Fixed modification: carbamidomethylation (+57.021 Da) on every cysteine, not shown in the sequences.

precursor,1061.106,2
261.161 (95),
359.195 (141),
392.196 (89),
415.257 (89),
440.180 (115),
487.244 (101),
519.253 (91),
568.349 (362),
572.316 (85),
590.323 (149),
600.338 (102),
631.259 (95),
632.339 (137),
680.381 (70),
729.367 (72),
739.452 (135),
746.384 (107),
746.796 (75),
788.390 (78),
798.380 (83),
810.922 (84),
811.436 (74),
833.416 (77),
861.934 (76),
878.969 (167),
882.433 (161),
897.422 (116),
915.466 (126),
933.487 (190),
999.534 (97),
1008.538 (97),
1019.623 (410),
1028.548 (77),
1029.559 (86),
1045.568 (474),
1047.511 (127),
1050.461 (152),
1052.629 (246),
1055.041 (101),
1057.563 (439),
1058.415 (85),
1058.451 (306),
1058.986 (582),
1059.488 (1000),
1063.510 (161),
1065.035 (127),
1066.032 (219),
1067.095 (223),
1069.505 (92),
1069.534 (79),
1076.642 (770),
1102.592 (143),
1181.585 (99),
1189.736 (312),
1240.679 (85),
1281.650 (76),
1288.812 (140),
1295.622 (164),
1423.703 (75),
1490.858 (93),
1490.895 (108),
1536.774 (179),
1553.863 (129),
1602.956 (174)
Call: GAAGYVLNSVLGPALGLPLNPK
Match confidence: fairly high, 90%
Modified residues: none
Chemical formula: C98H161N25O27
Neutral mass: 2120.197 Da
Peak labels: 519.253 b6+ | 568.349 y5+ | 632.339 b7+ | 729.367 b8-NH3+ | 746.384 b8+ | 833.416 b9+ | 915.466 b10-NH3+ | 1019.623 y10+ | 1028.548 b11-NH3+ | 1029.559 b11-NH3+ 13C | 1045.568 b11+ | 1076.642 y11+ | 1102.592 b12+ | 1189.736 y12+ | 1288.812 y13+ | 1553.863 b17+ | 1602.956 y16+

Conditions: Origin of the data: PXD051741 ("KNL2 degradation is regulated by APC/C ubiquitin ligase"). The sample was prepared from Arabidopsis thaliana. Sample details: extract: IgG bead affinity purification, in-gel tryptic digest. Peptides were produced with trypsin as the protease. Analysis was carried out on maXis.